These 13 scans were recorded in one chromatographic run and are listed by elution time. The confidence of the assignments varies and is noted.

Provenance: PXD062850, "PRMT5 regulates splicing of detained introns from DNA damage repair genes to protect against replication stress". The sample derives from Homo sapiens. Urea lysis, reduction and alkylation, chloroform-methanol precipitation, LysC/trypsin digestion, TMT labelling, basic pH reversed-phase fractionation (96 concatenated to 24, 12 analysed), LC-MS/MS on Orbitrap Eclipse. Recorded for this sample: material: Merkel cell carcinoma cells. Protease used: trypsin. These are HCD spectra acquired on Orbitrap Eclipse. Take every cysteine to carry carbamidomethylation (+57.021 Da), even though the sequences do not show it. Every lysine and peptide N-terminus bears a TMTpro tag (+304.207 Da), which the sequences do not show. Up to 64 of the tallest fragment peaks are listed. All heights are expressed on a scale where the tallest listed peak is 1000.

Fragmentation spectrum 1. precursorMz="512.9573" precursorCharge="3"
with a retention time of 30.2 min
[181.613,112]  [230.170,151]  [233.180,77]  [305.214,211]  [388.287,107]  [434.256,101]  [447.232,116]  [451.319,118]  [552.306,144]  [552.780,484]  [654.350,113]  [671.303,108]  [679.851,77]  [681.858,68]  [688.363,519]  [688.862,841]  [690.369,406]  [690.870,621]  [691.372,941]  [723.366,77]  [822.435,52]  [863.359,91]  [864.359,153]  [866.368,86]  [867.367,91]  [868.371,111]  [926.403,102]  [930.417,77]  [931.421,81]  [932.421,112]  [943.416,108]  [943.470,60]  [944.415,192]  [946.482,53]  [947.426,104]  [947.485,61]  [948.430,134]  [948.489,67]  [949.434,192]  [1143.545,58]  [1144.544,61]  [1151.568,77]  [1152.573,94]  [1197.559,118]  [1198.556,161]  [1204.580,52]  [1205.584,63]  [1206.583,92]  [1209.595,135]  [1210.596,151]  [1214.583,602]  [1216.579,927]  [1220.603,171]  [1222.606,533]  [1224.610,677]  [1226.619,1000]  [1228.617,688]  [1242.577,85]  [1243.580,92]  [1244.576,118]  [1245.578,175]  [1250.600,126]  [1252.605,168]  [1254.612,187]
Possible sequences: no reliable match

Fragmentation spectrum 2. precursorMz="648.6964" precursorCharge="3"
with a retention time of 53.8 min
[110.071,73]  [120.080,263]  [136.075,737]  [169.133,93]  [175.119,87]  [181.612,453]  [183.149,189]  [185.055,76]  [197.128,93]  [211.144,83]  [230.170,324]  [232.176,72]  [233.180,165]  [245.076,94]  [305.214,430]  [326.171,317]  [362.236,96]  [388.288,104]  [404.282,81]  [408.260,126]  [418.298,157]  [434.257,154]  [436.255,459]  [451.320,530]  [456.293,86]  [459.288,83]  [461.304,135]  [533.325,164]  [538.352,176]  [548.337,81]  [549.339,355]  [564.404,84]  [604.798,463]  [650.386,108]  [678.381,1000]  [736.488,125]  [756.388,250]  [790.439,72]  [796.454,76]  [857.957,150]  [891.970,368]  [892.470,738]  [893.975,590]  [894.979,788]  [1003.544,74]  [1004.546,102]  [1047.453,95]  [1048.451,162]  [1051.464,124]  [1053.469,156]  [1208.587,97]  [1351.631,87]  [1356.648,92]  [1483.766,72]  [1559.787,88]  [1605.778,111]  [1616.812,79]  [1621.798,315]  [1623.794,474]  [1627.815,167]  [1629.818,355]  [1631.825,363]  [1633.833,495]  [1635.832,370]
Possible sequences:
1. GVSFTFGADVVSK plus a sodium ion in place of a proton (+21.982 Da), site not determined - 0.40
Explained peaks: 120.08 = immonium F; 305.21 = tag ion; 362.24 = b1; 451.32 = y1; 461.30 = b2; 538.35 = y2; 548.34 = b3; 736.49 = y4; 796.45 = b5; 1208.59 = b9; 1483.77 = y11

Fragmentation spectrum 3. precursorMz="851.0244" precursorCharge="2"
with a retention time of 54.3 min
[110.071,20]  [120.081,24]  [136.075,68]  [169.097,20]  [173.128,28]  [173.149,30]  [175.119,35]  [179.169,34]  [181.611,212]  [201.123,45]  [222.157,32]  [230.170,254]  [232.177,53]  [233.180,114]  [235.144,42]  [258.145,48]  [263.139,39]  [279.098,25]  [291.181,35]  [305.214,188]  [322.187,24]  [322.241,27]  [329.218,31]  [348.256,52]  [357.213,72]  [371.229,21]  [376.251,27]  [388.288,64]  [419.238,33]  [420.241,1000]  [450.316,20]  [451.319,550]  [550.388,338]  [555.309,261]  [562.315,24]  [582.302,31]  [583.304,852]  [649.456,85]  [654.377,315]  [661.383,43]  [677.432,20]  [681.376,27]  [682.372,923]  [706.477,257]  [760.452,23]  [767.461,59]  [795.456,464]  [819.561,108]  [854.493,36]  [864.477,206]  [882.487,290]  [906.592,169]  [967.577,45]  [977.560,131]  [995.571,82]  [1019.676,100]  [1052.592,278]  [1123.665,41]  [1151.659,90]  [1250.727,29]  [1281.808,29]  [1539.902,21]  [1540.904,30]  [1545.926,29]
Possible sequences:
1. DYVISLGVVK - 0.99
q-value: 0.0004
Explained peaks: 136.08 = immonium Y; 173.13 = internal IS-CO; 201.12 = internal IS; 235.14 = internal YV-CO; 258.15 = internal SLG; 263.14 = internal YV; 305.21 = tag ion; 357.21 = internal SLGV; 371.23 = internal ISLG; 420.24 = b1; 451.32 = y1; 550.39 = y2; 555.31 = a2; 583.30 = b2; 649.46 = y3; 654.38 = a3; 682.37 = b3; 706.48 = y4; 767.46 = a4; 795.46 = b4; 819.56 = y5; 854.49 = a5; 864.48 = b5-H2O; 882.49 = b5; 906.59 = y6; 967.58 = a6; 977.56 = b6-H2O; 995.57 = b6; 1019.68 = y7; 1052.59 = b7; 1123.67 = a8; 1151.66 = b8; 1250.73 = b9; 1281.81 = y9

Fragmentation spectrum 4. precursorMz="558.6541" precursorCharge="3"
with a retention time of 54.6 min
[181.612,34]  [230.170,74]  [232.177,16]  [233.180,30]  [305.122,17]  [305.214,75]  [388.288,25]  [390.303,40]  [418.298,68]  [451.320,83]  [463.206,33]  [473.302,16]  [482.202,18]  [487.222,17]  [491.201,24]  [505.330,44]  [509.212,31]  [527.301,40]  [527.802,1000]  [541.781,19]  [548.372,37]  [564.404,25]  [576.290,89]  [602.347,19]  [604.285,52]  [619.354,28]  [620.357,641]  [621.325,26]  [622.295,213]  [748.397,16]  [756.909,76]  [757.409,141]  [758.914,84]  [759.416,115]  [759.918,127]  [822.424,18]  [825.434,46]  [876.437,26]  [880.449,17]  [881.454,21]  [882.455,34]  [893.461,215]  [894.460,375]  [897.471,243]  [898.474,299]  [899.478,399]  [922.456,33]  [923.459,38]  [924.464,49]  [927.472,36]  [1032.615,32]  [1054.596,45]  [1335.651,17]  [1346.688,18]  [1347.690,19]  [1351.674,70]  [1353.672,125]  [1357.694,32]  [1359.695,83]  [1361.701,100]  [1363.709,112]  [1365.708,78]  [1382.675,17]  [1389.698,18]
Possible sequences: unidentified

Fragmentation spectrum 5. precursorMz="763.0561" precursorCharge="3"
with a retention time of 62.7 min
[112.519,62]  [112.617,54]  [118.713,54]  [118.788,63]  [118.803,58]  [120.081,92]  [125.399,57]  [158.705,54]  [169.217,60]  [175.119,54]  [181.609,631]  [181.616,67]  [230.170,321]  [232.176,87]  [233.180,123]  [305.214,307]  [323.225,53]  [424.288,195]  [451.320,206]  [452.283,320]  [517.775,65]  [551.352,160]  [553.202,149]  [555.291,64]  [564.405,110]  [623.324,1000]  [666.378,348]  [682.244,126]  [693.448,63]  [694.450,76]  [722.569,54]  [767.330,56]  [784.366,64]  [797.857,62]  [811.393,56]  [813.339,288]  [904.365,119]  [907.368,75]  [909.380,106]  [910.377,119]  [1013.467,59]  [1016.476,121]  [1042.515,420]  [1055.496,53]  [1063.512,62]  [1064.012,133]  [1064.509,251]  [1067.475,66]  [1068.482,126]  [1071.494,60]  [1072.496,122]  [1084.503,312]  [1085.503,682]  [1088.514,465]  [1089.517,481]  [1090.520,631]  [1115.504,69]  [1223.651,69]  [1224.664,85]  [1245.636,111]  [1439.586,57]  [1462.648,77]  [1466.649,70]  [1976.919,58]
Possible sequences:
1. FVDFNDPNFGDELK, carrying a sodium ion in place of a proton (+21.982 Da) at an undetermined site - 0.90
Explained peaks: 120.08 = immonium F; 305.21 = tag ion; 424.29 = a1; 451.32 = y1; 452.28 = b1; 517.78 = y6²⁺; 551.35 = b2; 553.20 = internal PNFGD(na); 564.41 = y2; 623.32 = y8²⁺; 666.38 = b3; 682.24 = internal PNFGD(na)E; 693.45 = y3; 811.39 = y11²⁺; 1042.52 = b6; 1245.64 = y8

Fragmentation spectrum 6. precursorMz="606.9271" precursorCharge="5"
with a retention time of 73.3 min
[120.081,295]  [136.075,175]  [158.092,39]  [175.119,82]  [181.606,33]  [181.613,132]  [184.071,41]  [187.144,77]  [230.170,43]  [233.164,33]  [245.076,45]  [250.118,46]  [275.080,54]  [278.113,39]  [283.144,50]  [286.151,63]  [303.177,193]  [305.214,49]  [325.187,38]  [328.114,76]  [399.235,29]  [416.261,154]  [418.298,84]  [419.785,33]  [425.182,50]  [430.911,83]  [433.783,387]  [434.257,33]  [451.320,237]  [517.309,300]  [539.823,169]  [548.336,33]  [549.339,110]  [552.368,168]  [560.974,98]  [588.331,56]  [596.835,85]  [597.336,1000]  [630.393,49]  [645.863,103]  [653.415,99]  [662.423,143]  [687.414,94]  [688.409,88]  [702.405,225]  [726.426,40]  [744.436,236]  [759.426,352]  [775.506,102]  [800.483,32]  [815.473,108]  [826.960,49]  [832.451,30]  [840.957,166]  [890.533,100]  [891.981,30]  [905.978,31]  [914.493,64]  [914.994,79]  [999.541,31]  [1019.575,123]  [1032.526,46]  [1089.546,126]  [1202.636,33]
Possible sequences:
1. EKPDDPLNYFLGGCAGGLTLGAR selected as M+1 - 0.99
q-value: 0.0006
Explained peaks: 120.08 = immonium F; 136.08 = immonium Y; 158.09 = y1-NH3; 175.12 = y1; 250.12 = internal NY-CO; 275.08 = internal GGC; 278.11 = internal NY; 286.15 = y3-NH3; 303.18 = y3; 305.21 = tag ion; 325.19 = internal PLN; 328.11 = internal PDD; 399.24 = y4-NH3; 416.26 = y4; 425.18 = internal NYF; 433.78 = b2²⁺; 434.26 = b1; 517.31 = y5; 539.82 = b4²⁺; 588.33 = b5-H2O²⁺; 597.34 = b5²⁺; 630.39 = y6; 645.86 = b6²⁺; 687.41 = y7; 702.41 = b7²⁺; 726.43 = y8-H2O; 744.44 = y8; 759.43 = b8²⁺; 815.47 = y9; 832.45 = b9-NH3²⁺; 840.96 = b9²⁺; 905.98 = b10-NH3²⁺; 914.49 = b10²⁺; 914.99 = b10²⁺ 13C; 999.54 = b12²⁺; 1032.53 = y11; 1089.55 = y12; 1202.64 = y13

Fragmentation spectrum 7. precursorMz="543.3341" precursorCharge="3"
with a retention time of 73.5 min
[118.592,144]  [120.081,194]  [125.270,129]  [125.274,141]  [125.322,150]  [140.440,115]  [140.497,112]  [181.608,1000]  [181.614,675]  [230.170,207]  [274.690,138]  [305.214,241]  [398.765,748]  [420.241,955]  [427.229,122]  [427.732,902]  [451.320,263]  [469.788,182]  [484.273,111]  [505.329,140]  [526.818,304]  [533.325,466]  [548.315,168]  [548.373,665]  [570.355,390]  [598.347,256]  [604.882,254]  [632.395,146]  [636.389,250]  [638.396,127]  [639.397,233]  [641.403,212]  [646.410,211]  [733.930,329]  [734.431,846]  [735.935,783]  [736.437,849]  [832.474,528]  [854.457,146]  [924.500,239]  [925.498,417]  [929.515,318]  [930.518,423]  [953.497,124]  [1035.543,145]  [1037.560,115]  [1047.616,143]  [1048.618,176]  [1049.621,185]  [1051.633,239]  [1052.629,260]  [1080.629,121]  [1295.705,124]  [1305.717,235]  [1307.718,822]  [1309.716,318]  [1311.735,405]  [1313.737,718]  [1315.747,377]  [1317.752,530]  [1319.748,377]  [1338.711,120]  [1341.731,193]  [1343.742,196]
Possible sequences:
1. DILADLIPK with a sodium ion in place of a proton (+21.982 Da); the site is not settled - 0.90
Explained peaks: 274.69 = y2²⁺; 305.21 = tag ion; 420.24 = b1; 451.32 = y1; 505.33 = a2; 533.33 = b2; 548.37 = y2; 604.88 = y8²⁺; 646.41 = b3; 854.46 = b5; 1052.63 = a7; 1080.63 = b7

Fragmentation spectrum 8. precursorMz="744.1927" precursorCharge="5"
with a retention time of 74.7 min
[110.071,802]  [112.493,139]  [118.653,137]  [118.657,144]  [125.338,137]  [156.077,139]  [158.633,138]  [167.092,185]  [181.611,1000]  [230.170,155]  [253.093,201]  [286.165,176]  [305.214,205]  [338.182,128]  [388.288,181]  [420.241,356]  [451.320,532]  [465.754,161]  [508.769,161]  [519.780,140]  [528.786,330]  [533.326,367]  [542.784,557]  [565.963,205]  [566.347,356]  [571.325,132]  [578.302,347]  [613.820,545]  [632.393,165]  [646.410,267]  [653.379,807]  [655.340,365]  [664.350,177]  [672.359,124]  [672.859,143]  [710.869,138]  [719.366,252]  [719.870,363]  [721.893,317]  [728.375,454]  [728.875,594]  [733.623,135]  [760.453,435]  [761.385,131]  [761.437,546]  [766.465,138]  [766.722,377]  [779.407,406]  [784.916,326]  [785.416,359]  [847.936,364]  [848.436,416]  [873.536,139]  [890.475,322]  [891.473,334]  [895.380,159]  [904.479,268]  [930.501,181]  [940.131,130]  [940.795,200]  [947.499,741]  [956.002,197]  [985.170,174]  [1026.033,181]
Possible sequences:
1. DLIDEGHAATQLVNQLHDVVVENNLSDK and a sodium ion in place of a proton (+21.982 Da), position not fixed by the fragments - 0.90
Explained peaks: 110.07 = immonium H; 253.09 = internal HD; 305.21 = tag ion; 420.24 = b1; 451.32 = y1; 533.33 = b2; 542.78 = b7²⁺; 566.35 = y2; 578.30 = b8²⁺; 613.82 = b9²⁺; 646.41 = b3; 653.38 = y3; 655.34 = b10-H2O²⁺; 664.35 = b10²⁺; 672.36 = y9²⁺; 672.86 = y9²⁺ 13C; 719.37 = b11-H2O²⁺; 719.87 = b11-H2O²⁺ 13C; 721.89 = y10²⁺; 728.38 = b11²⁺; 728.88 = b11²⁺ 13C; 761.44 = b4; 766.47 = y4; 779.41 = y11²⁺; 784.92 = b12²⁺; 785.42 = b12²⁺ 13C; 847.94 = y12²⁺; 848.44 = y12²⁺ 13C; 890.48 = b5; 891.47 = b14²⁺; 904.48 = y13²⁺; 947.50 = b6

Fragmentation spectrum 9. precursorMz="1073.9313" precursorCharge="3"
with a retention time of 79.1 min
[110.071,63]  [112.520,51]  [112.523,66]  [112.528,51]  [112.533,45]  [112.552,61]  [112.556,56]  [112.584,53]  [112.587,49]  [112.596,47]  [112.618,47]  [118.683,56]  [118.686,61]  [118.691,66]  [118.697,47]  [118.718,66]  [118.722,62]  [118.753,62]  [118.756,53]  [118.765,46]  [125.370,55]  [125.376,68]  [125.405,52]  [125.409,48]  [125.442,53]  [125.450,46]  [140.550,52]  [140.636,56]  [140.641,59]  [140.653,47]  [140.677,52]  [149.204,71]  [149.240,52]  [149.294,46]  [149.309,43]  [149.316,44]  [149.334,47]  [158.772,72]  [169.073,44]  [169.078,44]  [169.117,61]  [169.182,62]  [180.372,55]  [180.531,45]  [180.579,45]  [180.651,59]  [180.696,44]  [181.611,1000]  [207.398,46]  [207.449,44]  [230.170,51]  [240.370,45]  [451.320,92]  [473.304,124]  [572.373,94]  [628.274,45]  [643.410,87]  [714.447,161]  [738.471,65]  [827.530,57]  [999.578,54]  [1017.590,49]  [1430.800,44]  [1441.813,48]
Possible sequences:
1. PAVAALGDLTDLPTYEHIQTALSSK - 0.90
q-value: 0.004
Explained peaks: 110.07 = immonium H; 451.32 = y1; 473.30 = b2; 572.37 = b3; 643.41 = b4; 714.45 = b5; 738.47 = y4; 827.53 = b6; 999.58 = b8; 1441.81 = b12

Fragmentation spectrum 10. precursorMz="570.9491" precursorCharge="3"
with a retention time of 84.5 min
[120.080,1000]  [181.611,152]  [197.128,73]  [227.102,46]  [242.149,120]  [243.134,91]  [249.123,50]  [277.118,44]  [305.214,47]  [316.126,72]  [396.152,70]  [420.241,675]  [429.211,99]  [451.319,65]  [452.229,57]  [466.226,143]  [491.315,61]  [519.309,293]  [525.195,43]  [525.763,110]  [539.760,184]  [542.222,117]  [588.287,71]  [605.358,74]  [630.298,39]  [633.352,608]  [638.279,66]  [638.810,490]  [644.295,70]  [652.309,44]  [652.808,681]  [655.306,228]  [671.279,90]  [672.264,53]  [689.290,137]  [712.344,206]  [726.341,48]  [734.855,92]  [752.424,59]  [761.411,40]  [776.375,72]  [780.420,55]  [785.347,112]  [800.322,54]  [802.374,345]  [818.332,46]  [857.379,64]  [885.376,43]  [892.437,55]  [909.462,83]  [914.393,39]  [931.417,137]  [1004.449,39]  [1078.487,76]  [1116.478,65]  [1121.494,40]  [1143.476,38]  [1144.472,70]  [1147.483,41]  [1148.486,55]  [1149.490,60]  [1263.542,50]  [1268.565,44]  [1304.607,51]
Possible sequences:
1. DVNFEFPEFQL with a sodium ion in place of a proton (+21.982 Da) (unlocalised) - 0.90
Explained peaks: 120.08 = immonium F; 242.15 = y2-H2O; 243.13 = y2-NH3; 249.12 = internal FE-CO; 277.12 = internal FE; 305.21 = tag ion; 396.15 = internal FPE(na); 420.24 = b1; 491.32 = a2; 519.31 = b2; 525.20 = internal EFPE(na); 605.36 = a3; 633.35 = b3; 638.28 = y5-NH3; 655.31 = y5; 752.42 = a4; 780.42 = b4; 785.35 = y6-NH3; 802.37 = y6; 892.44 = b5-NH3; 909.46 = b5; 914.39 = y7-NH3; 931.42 = y7; 1078.49 = y8; 1304.61 = b8

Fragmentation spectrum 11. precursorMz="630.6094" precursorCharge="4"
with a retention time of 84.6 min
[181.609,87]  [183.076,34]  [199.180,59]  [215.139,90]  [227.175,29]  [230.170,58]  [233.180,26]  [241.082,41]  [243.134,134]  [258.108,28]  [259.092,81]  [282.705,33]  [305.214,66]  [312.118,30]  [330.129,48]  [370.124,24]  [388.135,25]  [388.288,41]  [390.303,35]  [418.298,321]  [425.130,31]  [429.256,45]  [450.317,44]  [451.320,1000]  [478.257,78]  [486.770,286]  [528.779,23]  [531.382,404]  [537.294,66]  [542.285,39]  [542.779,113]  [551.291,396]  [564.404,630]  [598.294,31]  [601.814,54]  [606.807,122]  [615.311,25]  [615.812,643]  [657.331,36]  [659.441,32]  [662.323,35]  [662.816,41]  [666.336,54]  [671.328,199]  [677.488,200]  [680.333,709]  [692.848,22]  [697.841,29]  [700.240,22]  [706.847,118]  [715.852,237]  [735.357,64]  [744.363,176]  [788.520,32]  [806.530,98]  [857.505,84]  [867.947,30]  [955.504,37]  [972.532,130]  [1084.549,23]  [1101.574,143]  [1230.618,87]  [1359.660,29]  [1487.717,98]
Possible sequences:
1. LLQT(-h2o)DDEEEAGLLELLK - 0.60
2. LLQTD(-h2o)DEEEAGLLELLK - 0.30
Explained peaks under the best match: 199.18 = internal LL-CO; 215.14 = internal LE-CO; 227.18 = internal LL; 241.08 = internal EE-H2O; 243.13 = internal LE; 258.11 = internal EAG; 259.09 = internal EE; 282.71 = y2²⁺; 305.21 = tag ion; 312.12 = internal EEA-H2O; 330.13 = internal EEA; 370.12 = internal EEE-H2O; 388.14 = internal EEE; 390.30 = a1; 418.30 = b1; 451.32 = y1; 531.38 = b2; 564.40 = y2; 659.44 = b3; 677.49 = y3; 788.52 = y4-H2O; 806.53 = y4; 857.51 = b5; 955.50 = b6-NH3; 972.53 = b6; 1084.55 = b7-NH3; 1101.57 = b7; 1230.62 = b8; 1359.66 = b9; 1487.72 = b11

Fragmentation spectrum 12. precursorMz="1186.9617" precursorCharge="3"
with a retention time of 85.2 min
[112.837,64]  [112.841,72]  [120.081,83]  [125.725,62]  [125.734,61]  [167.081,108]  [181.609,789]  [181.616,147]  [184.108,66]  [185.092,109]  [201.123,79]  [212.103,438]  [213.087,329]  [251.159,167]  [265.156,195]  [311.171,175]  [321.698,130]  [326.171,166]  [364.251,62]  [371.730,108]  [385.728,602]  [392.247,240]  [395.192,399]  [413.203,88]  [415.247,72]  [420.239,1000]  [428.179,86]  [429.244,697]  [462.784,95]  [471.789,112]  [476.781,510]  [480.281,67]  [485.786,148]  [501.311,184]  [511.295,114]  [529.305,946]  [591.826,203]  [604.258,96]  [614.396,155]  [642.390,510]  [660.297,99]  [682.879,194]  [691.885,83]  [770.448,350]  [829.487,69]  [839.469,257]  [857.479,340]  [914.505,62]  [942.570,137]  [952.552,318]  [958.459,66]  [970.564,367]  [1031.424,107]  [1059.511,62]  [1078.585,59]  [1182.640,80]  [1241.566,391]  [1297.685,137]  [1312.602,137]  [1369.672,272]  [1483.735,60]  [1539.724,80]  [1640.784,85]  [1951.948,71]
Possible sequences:
1. SHIQSLPDLSLLPNVTGGLAPLPSAGDLFSTD plus a sodium ion in place of a proton (+21.982 Da), site not determined - 0.40
Explained peaks: 120.08 = immonium F; 167.08 = internal PS-H2O; 184.11 = internal PN-CO; 185.09 = internal PS; 201.12 = internal SL; 212.10 = internal PN; 213.09 = internal PD; 265.16 = b2²⁺; 311.17 = internal PNV; 321.70 = b3²⁺; 326.17 = internal LPD; 364.25 = a1; 385.73 = b4²⁺; 392.25 = b1; 413.20 = internal SLPD; 420.24 = b5-H2O²⁺; 428.18 = internal PSAGD; 429.24 = b5²⁺; 476.78 = b6-H2O²⁺; 485.79 = b6²⁺; 501.31 = a2; 511.30 = b2-H2O; 529.31 = b2; 591.83 = b8²⁺; 604.26 = y5; 614.40 = a3; 642.39 = b3; 682.88 = b10-H2O²⁺; 691.89 = b10²⁺; 770.45 = b4; 829.49 = a5; 839.47 = b5-H2O; 857.48 = b5; 942.57 = a6; 952.55 = b6-H2O; 970.56 = b6; 1031.42 = y10; 1182.64 = b8; 1241.57 = y12; 1312.60 = y13; 1539.72 = y16; 1640.78 = y17

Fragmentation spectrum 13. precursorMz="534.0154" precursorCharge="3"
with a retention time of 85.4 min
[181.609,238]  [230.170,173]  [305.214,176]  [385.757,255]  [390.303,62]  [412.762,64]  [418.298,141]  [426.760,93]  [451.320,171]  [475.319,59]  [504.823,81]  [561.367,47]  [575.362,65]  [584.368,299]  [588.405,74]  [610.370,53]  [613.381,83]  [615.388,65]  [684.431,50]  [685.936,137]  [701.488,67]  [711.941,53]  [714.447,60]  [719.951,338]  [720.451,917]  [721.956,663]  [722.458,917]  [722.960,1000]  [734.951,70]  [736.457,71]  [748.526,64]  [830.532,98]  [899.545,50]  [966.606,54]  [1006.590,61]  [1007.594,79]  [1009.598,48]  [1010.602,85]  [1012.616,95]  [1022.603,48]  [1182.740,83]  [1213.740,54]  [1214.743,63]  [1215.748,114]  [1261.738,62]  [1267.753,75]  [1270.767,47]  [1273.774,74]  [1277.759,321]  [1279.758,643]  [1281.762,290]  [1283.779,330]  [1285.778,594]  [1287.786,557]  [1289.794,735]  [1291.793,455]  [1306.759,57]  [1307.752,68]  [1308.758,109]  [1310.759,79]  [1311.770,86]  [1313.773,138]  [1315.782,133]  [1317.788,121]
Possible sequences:
1. LGLLEALLK with a sodium ion in place of a proton (+21.982 Da) (unlocalised) - 0.40
Explained peaks: 305.21 = tag ion; 390.30 = a1; 418.30 = b1; 451.32 = y1; 475.32 = b2; 588.41 = b3; 701.49 = b4; 748.53 = y4; 899.55 = y5; 1182.74 = y8